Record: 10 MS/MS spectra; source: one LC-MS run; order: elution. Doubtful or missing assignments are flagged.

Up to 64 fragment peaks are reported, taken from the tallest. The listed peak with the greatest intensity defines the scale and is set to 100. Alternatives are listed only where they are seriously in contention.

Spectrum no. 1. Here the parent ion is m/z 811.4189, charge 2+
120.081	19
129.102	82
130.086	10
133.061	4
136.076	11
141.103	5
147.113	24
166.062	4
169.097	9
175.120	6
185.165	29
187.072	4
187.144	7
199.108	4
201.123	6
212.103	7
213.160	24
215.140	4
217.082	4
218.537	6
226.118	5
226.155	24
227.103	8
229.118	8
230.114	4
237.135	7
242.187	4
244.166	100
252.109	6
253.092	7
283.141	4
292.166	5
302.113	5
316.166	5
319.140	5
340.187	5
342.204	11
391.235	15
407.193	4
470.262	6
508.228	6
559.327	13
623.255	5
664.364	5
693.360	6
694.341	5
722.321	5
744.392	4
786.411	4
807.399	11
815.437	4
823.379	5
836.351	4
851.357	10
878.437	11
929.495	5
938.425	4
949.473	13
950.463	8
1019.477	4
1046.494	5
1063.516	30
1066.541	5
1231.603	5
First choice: IVEVDHNAANPAFPK, 99%
Modifications: none; From protein: Clathrin heavy chain (AA0117_g6083, A0A177DR56); Residues: 240-254
Ion assignments:
120.081	19	immonium F
129.102	82	y1-H2O
130.086	10	y1-NH3
133.061	4	unknown
136.076	11	unknown
141.103	5	internal PA-CO
147.113	24	y1
166.062	4	unknown
169.097	9	internal PA
175.120	6	unknown
185.165	29	a2
187.072	4	unknown
187.144	7	unknown
199.108	4	unknown
201.123	6	internal VE-CO
212.103	7	internal NP
213.160	24	b2
215.140	4	unknown
217.082	4	unknown
218.537	6	unknown
226.118	5	unknown
226.155	24	y2-H2O
227.103	8	unknown
229.118	8	internal VE
230.114	4	unknown
237.135	7	unknown
242.187	4	unknown
244.166	100	y2
252.109	6	internal HN
253.092	7	internal DH
283.141	4	internal ANP
292.166	5	unknown
302.113	5	unknown
316.166	5	internal PAF
319.140	5	unknown
340.187	5	unknown
342.204	11	b3
391.235	15	y3
407.193	4	unknown
470.262	6	unknown
508.228	6	unknown
559.327	13	y5
623.255	5	unknown
664.364	5	unknown
693.360	6	b6
694.341	5	unknown
722.321	5	unknown
744.392	4	unknown
786.411	4	unknown
807.399	11	b7
815.437	4	y8
823.379	5	unknown
836.351	4	unknown
851.357	10	unknown
878.437	11	b8
929.495	5	y9
938.425	4	unknown
949.473	13	b9
950.463	8	unknown
1019.477	4	unknown
1046.494	5	b10-NH3
1063.516	30	b10
1066.541	5	y10
1231.603	5	b12

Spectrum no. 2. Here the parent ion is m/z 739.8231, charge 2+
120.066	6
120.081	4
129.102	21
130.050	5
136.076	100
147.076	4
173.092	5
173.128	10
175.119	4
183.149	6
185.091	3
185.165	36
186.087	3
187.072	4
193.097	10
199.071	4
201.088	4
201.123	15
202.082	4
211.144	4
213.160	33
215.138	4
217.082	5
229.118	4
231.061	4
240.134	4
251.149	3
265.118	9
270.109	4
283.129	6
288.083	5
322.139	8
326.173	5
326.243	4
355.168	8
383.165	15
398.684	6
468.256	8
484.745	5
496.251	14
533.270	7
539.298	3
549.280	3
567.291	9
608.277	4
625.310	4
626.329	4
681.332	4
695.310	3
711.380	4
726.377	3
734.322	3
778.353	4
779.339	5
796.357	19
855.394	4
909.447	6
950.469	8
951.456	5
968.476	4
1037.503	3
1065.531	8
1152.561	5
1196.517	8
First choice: TSGHLANDLDDGYT, 99%
Modifications: none
Ion assignments:
120.066	6	y1
120.081	4	unknown
129.102	21	unknown
130.050	5	unknown
136.076	100	immonium Y
147.076	4	unknown
173.092	5	unknown
173.128	10	unknown
175.119	4	unknown
183.149	6	unknown
185.091	3	unknown
185.165	36	unknown
186.087	3	internal AN
187.072	4	unknown
193.097	10	unknown
199.071	4	unknown
201.088	4	unknown
201.123	15	internal DL-CO
202.082	4	unknown
211.144	4	unknown
213.160	33	unknown
215.138	4	unknown
217.082	5	unknown
229.118	4	internal DL
231.061	4	internal DD
240.134	4	unknown
251.149	3	internal HL
265.118	9	y2-H2O
270.109	4	unknown
283.129	6	y2
288.083	5	internal DDG
322.139	8	y3-H2O
326.173	5	unknown
326.243	4	unknown
355.168	8	unknown
383.165	15	b4
398.684	6	b8(2+)
468.256	8	a5
484.745	5	unknown
496.251	14	b5
533.270	7	unknown
539.298	3	unknown
549.280	3	b6-H2O
567.291	9	b6
608.277	4	unknown
625.310	4	unknown
626.329	4	unknown
681.332	4	b7
695.310	3	unknown
711.380	4	unknown
726.377	3	unknown
734.322	3	unknown
778.353	4	b8-H2O
779.339	5	b8-NH3
796.357	19	b8
855.394	4	unknown
909.447	6	b9
950.469	8	unknown
951.456	5	unknown
968.476	4	unknown
1037.503	3	unknown
1065.531	8	unknown
1152.561	5	unknown
1196.517	8	b12

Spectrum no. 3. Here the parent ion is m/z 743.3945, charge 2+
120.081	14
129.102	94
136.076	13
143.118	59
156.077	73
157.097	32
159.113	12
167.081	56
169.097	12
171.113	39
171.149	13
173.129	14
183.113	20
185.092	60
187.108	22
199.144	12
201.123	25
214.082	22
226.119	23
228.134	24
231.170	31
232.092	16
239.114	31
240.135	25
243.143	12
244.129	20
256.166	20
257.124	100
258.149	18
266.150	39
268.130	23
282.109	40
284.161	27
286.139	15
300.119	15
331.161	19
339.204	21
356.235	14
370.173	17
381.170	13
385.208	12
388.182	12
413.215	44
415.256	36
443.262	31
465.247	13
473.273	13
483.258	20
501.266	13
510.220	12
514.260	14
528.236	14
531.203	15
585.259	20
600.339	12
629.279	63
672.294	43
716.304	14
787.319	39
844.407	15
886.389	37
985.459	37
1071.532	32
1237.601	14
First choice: LNKSPSTVEDPSVL, 80% / something unlisted, 20%
Ion assignments:
120.081	14	unknown
129.102	94	unknown
136.076	13	unknown
143.118	59	unknown
156.077	73	unknown
157.097	32	unknown
159.113	12	unknown
167.081	56	unknown
169.097	12	unknown
171.113	39	unknown
171.149	13	unknown
173.129	14	unknown
183.113	20	unknown
185.092	60	unknown
187.108	22	unknown
199.144	12	unknown
201.123	25	unknown
214.082	22	unknown
226.119	23	unknown
228.134	24	b2
231.170	31	y2
232.092	16	unknown
239.114	31	unknown
240.135	25	unknown
243.143	12	unknown
244.129	20	unknown
256.166	20	unknown
257.124	100	unknown
258.149	18	unknown
266.150	39	unknown
268.130	23	unknown
282.109	40	unknown
284.161	27	unknown
286.139	15	unknown
300.119	15	unknown
331.161	19	unknown
339.204	21	b3-NH3
356.235	14	unknown
370.173	17	unknown
381.170	13	unknown
385.208	12	unknown
388.182	12	unknown
413.215	44	unknown
415.256	36	y4
443.262	31	b4
465.247	13	unknown
473.273	13	unknown
483.258	20	unknown
501.266	13	unknown
510.220	12	unknown
514.260	14	unknown
528.236	14	unknown
531.203	15	unknown
585.259	20	unknown
600.339	12	unknown
629.279	63	unknown
672.294	43	unknown
716.304	14	unknown
787.319	39	unknown
844.407	15	unknown
886.389	37	unknown
985.459	37	unknown
1071.532	32	b10
1237.601	14	b12-H2O

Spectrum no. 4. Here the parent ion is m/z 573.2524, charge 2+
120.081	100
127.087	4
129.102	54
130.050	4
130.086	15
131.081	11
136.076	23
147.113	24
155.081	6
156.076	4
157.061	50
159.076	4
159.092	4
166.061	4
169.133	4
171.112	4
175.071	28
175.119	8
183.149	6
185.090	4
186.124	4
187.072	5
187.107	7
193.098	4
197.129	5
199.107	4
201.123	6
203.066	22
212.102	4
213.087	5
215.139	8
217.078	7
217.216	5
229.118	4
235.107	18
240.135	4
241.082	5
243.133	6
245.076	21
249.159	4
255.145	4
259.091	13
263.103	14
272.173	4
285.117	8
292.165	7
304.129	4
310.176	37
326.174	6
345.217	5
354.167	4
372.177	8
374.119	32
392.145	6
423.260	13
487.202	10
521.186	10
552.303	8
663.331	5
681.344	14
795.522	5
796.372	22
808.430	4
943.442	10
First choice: SDFDEELYK, 99%
Modifications: none; From protein: Serine--tRNA ligase, cytoplasmic (AA0117_g4005, A0A177DJ27); Residues: 218-226
Ion assignments:
120.081	100	immonium F
127.087	4	unknown
129.102	54	y1-H2O
130.050	4	unknown
130.086	15	y1-NH3
131.081	11	unknown
136.076	23	immonium Y
147.113	24	y1
155.081	6	unknown
156.076	4	unknown
157.061	50	unknown
159.076	4	unknown
159.092	4	unknown
166.061	4	unknown
169.133	4	unknown
171.112	4	unknown
175.071	28	a2
175.119	8	unknown
183.149	6	unknown
185.090	4	unknown
186.124	4	unknown
187.072	5	unknown
187.107	7	unknown
193.098	4	unknown
197.129	5	unknown
199.107	4	unknown
201.123	6	unknown
203.066	22	b2
212.102	4	unknown
213.087	5	unknown
215.139	8	internal EL-CO
217.078	7	unknown
217.216	5	unknown
229.118	4	unknown
235.107	18	internal DF-CO
240.135	4	unknown
241.082	5	internal EE-H2O
243.133	6	internal EL
245.076	21	internal DE
249.159	4	unknown
255.145	4	unknown
259.091	13	internal EE
263.103	14	internal DF
272.173	4	unknown
285.117	8	unknown
292.165	7	y2-H2O
304.129	4	unknown
310.176	37	y2
326.174	6	unknown
345.217	5	unknown
354.167	4	internal EEL-H2O
372.177	8	internal EEL
374.119	32	internal DEE
392.145	6	internal FDE
423.260	13	y3
487.202	10	internal DEEL
521.186	10	internal FDEE
552.303	8	y4
663.331	5	y5-H2O
681.344	14	y5
795.522	5	unknown
796.372	22	y6
808.430	4	unknown
943.442	10	y7

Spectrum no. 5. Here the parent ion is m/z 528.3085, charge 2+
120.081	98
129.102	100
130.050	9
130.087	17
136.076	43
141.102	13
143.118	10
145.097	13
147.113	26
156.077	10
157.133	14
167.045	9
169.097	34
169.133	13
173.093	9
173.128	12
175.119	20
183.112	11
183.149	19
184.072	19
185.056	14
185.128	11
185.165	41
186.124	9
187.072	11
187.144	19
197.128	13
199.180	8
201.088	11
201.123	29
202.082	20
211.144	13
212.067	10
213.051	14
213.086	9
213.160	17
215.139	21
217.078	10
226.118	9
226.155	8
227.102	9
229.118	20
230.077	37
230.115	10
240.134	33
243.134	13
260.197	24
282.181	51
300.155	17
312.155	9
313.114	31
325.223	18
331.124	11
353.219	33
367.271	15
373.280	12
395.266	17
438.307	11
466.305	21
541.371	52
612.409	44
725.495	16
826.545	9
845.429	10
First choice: NDTIAPALIK, 99%
Modifications: none; From protein: Enolase (ENO, Q9HDT3); Residues: 70-79
Ion assignments:
120.081	98	unknown
129.102	100	y1-H2O
130.050	9	unknown
130.087	17	y1-NH3
136.076	43	unknown
141.102	13	unknown
143.118	10	unknown
145.097	13	unknown
147.113	26	y1
156.077	10	unknown
157.133	14	unknown
167.045	9	unknown
169.097	34	unknown
169.133	13	unknown
173.093	9	unknown
173.128	12	unknown
175.119	20	unknown
183.112	11	unknown
183.149	19	unknown
184.072	19	unknown
185.056	14	unknown
185.128	11	unknown
185.165	41	unknown
186.124	9	unknown
187.072	11	unknown
187.144	19	unknown
197.128	13	unknown
199.180	8	unknown
201.088	11	unknown
201.123	29	unknown
202.082	20	a2
211.144	13	unknown
212.067	10	b2-H2O
213.051	14	b2-NH3
213.086	9	unknown
213.160	17	unknown
215.139	21	unknown
217.078	10	unknown
226.118	9	unknown
226.155	8	unknown
227.102	9	unknown
229.118	20	unknown
230.077	37	b2
230.115	10	unknown
240.134	33	internal APA
243.134	13	unknown
260.197	24	y2
282.181	51	internal IAP
300.155	17	unknown
312.155	9	unknown
313.114	31	b3-H2O
325.223	18	unknown
331.124	11	b3
353.219	33	internal IAPA
367.271	15	unknown
373.280	12	y3
395.266	17	internal PALI
438.307	11	unknown
466.305	21	unknown
541.371	52	y5
612.409	44	y6
725.495	16	y7
826.545	9	y8
845.429	10	unknown

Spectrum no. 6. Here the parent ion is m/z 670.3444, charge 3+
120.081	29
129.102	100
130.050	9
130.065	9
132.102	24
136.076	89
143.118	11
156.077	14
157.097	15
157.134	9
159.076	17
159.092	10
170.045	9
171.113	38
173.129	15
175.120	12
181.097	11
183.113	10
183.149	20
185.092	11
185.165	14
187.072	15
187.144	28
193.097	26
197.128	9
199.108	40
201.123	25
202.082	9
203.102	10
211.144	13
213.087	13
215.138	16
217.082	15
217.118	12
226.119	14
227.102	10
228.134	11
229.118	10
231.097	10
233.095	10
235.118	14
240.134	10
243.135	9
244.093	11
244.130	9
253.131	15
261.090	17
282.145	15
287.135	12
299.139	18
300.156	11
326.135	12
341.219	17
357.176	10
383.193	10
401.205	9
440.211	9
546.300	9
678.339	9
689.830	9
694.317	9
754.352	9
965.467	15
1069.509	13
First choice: TPTTGINEPKHSDELTGVL, 90%
Modifications: none
Ion assignments:
120.081	29	unknown
129.102	100	unknown
130.050	9	unknown
130.065	9	unknown
132.102	24	y1
136.076	89	unknown
143.118	11	unknown
156.077	14	unknown
157.097	15	unknown
157.134	9	unknown
159.076	17	unknown
159.092	10	unknown
170.045	9	unknown
171.113	38	a2
173.129	15	unknown
175.120	12	unknown
181.097	11	b2-H2O
183.113	10	unknown
183.149	20	unknown
185.092	11	unknown
185.165	14	unknown
187.072	15	unknown
187.144	28	unknown
193.097	26	unknown
197.128	9	unknown
199.108	40	b2
201.123	25	unknown
202.082	9	unknown
203.102	10	unknown
211.144	13	unknown
213.087	13	unknown
215.138	16	unknown
217.082	15	unknown
217.118	12	unknown
226.119	14	unknown
227.102	10	unknown
228.134	11	unknown
229.118	10	unknown
231.097	10	unknown
233.095	10	unknown
235.118	14	unknown
240.134	10	unknown
243.135	9	unknown
244.093	11	unknown
244.130	9	unknown
253.131	15	unknown
261.090	17	unknown
282.145	15	b3-H2O
287.135	12	unknown
299.139	18	unknown
300.156	11	b3
326.135	12	unknown
341.219	17	unknown
357.176	10	unknown
383.193	10	b4-H2O
401.205	9	b4
440.211	9	b5-H2O
546.300	9	unknown
678.339	9	unknown
689.830	9	b13(2+)
694.317	9	unknown
754.352	9	b14(2+)
965.467	15	unknown
1069.509	13	unknown

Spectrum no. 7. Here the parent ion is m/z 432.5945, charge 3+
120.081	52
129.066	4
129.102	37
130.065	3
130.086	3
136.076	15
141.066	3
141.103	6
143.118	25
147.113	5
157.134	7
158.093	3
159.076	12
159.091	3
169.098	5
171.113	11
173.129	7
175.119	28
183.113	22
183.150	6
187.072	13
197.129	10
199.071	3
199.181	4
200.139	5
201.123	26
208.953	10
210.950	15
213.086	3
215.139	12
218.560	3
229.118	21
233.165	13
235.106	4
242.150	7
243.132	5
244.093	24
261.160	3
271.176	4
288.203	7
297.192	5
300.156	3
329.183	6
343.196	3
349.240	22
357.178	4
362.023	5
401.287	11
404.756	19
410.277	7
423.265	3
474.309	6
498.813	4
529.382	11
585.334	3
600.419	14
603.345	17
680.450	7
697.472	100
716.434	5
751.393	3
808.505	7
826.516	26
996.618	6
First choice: LDAGIEPAKLIR, 99%
Modifications: none; From protein: Catalase-peroxidase (katG, A0A177E2R1); Residues: 475-486
Ion assignments:
120.081	52	unknown
129.066	4	internal AG
129.102	37	unknown
130.065	3	unknown
130.086	3	unknown
136.076	15	unknown
141.066	3	unknown
141.103	6	internal PA-CO
143.118	25	internal GI-CO
147.113	5	unknown
157.134	7	unknown
158.093	3	y1-NH3
159.076	12	internal DA-CO
159.091	3	unknown
169.098	5	internal PA
171.113	11	internal GI
173.129	7	unknown
175.119	28	y1
183.113	22	unknown
183.150	6	unknown
187.072	13	internal DA
197.129	10	unknown
199.071	3	unknown
199.181	4	unknown
200.139	5	internal AK
201.123	26	a2
208.953	10	unknown
210.950	15	unknown
213.086	3	unknown
215.139	12	internal IE-CO
218.560	3	unknown
229.118	21	b2
233.165	13	unknown
235.106	4	unknown
242.150	7	internal AGI
243.132	5	internal IE
244.093	24	internal DAG
261.160	3	unknown
271.176	4	y2-NH3
288.203	7	y2
297.192	5	internal PAK
300.156	3	b3
329.183	6	a4
343.196	3	unknown
349.240	22	y6(2+)
357.178	4	b4
362.023	5	unknown
401.287	11	y3
404.756	19	y7-H2O(2+)
410.277	7	internal PAKL
423.265	3	unknown
474.309	6	unknown
498.813	4	y9(2+)
529.382	11	y4
585.334	3	unknown
600.419	14	y5
603.345	17	unknown
680.450	7	y6-NH3
697.472	100	y6
716.434	5	unknown
751.393	3	unknown
808.505	7	y7-H2O
826.516	26	y7
996.618	6	y9

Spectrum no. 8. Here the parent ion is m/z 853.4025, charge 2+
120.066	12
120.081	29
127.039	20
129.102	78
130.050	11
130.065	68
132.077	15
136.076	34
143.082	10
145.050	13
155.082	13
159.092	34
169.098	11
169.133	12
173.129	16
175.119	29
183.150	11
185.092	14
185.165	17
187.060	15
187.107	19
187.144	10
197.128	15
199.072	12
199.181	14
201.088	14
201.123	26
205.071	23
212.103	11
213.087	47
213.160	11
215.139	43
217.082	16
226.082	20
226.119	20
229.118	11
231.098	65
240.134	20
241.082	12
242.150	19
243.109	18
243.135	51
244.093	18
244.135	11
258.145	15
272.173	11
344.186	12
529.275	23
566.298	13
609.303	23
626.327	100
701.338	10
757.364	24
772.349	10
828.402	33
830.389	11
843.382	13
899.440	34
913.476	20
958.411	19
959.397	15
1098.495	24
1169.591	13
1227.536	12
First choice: AANEEEKADWTVIET, 50% / something unlisted, 50%
Ion assignments:
120.066	12	y1
120.081	29	unknown
127.039	20	unknown
129.102	78	unknown
130.050	11	unknown
130.065	68	unknown
132.077	15	unknown
136.076	34	unknown
143.082	10	b2
145.050	13	unknown
155.082	13	unknown
159.092	34	immonium W
169.098	11	unknown
169.133	12	unknown
173.129	16	unknown
175.119	29	unknown
183.150	11	unknown
185.092	14	unknown
185.165	17	unknown
187.060	15	unknown
187.107	19	unknown
187.144	10	unknown
197.128	15	unknown
199.072	12	unknown
199.181	14	unknown
201.088	14	unknown
201.123	26	unknown
205.071	23	unknown
212.103	11	unknown
213.087	47	unknown
213.160	11	unknown
215.139	43	unknown
217.082	16	unknown
226.082	20	unknown
226.119	20	unknown
229.118	11	unknown
231.098	65	y2-H2O
240.134	20	unknown
241.082	12	unknown
242.150	19	unknown
243.109	18	unknown
243.135	51	unknown
244.093	18	unknown
244.135	11	unknown
258.145	15	unknown
272.173	11	unknown
344.186	12	y3-H2O
529.275	23	unknown
566.298	13	unknown
609.303	23	unknown
626.327	100	unknown
701.338	10	unknown
757.364	24	unknown
772.349	10	b7
828.402	33	unknown
830.389	11	unknown
843.382	13	b8
899.440	34	unknown
913.476	20	unknown
958.411	19	b9
959.397	15	unknown
1098.495	24	unknown
1169.591	13	unknown
1227.536	12	b11-H2O

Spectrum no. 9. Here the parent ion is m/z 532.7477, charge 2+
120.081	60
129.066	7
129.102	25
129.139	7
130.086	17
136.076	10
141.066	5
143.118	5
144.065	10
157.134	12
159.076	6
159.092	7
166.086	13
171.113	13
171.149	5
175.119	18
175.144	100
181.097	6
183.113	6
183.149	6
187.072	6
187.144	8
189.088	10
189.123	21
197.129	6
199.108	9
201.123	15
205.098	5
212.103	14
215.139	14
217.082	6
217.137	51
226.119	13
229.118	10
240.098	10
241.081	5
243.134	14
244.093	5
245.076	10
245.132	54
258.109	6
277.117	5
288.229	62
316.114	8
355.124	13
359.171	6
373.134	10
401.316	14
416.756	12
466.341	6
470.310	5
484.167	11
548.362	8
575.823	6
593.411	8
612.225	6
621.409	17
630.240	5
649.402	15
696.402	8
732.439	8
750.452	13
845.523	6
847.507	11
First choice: EQDEAGFVVA, 70% / something unlisted, 30%
Ion assignments:
120.081	60	immonium F
129.066	7	unknown
129.102	25	unknown
129.139	7	unknown
130.086	17	unknown
136.076	10	unknown
141.066	5	unknown
143.118	5	unknown
144.065	10	unknown
157.134	12	unknown
159.076	6	unknown
159.092	7	unknown
166.086	13	unknown
171.113	13	y2-H2O
171.149	5	unknown
175.119	18	unknown
175.144	100	unknown
181.097	6	unknown
183.113	6	unknown
183.149	6	unknown
187.072	6	unknown
187.144	8	unknown
189.088	10	unknown
189.123	21	y2
197.129	6	unknown
199.108	9	unknown
201.123	15	unknown
205.098	5	unknown
212.103	14	unknown
215.139	14	unknown
217.082	6	unknown
217.137	51	unknown
226.119	13	unknown
229.118	10	unknown
240.098	10	b2-H2O
241.081	5	b2-NH3
243.134	14	unknown
244.093	5	unknown
245.076	10	unknown
245.132	54	unknown
258.109	6	b2
277.117	5	unknown
288.229	62	unknown
316.114	8	unknown
355.124	13	b3-H2O
359.171	6	unknown
373.134	10	b3
401.316	14	unknown
416.756	12	unknown
466.341	6	unknown
470.310	5	unknown
484.167	11	b4-H2O
548.362	8	unknown
575.823	6	unknown
593.411	8	unknown
612.225	6	b6-H2O
621.409	17	unknown
630.240	5	b6
649.402	15	unknown
696.402	8	unknown
732.439	8	unknown
750.452	13	unknown
845.523	6	unknown
847.507	11	unknown

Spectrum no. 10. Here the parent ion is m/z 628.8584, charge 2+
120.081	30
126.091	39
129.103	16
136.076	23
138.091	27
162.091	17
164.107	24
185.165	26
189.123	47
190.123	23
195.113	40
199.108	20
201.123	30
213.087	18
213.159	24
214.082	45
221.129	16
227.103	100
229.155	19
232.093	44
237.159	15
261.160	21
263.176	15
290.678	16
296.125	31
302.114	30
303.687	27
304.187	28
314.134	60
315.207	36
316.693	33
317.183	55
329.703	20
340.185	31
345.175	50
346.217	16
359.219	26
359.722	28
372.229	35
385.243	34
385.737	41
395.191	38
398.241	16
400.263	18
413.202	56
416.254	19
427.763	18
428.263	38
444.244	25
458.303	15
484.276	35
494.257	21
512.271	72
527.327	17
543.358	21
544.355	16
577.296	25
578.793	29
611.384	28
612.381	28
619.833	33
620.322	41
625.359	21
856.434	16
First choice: SSGLVPDTVVIVA, 70% / something unlisted, 30%
Ion assignments:
120.081	30	unknown
126.091	39	unknown
129.103	16	unknown
136.076	23	unknown
138.091	27	unknown
162.091	17	unknown
164.107	24	unknown
185.165	26	unknown
189.123	47	y2
190.123	23	unknown
195.113	40	unknown
199.108	20	unknown
201.123	30	unknown
213.087	18	unknown
213.159	24	unknown
214.082	45	b3-H2O
221.129	16	unknown
227.103	100	unknown
229.155	19	unknown
232.093	44	b3
237.159	15	unknown
261.160	21	unknown
263.176	15	unknown
290.678	16	unknown
296.125	31	unknown
302.114	30	unknown
303.687	27	unknown
304.187	28	unknown
314.134	60	unknown
315.207	36	unknown
316.693	33	unknown
317.183	55	a4
329.703	20	unknown
340.185	31	unknown
345.175	50	b4
346.217	16	unknown
359.219	26	unknown
359.722	28	unknown
372.229	35	unknown
385.243	34	unknown
385.737	41	unknown
395.191	38	unknown
398.241	16	unknown
400.263	18	unknown
413.202	56	unknown
416.254	19	unknown
427.763	18	unknown
428.263	38	unknown
444.244	25	b5
458.303	15	unknown
484.276	35	unknown
494.257	21	unknown
512.271	72	unknown
527.327	17	unknown
543.358	21	unknown
544.355	16	unknown
577.296	25	unknown
578.793	29	unknown
611.384	28	unknown
612.381	28	unknown
619.833	33	unknown
620.322	41	unknown
625.359	21	unknown
856.434	16	b9

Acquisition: The sample: organism: Alternaria alternata; material: resting conidia. Protein digestion was performed with trypsin. The data come from Q Exactive.